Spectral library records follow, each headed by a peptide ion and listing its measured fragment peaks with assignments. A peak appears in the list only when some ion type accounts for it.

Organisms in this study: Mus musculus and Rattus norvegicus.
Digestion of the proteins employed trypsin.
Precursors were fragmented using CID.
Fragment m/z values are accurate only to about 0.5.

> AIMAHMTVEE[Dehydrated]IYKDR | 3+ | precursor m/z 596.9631
290.1	9	y2
403.4	13	y6++
524.3	3	b5
694.4	4	y5
702.0	5	y11++
737.5	14	y12++
750.8	9	b13++
756.5	7	b7
757.5	4	b7 iso1
794.1	11	y13-H2O++
803.1	100	y13++
805.5	11	y6
806.5	5	y6 iso1
808.0	3	b14++
855.4	8	b8
934.5	10	y7
935.5	3	y7 iso1
984.6	6	b9
985.6	3	b9 iso1
Confidence: very likely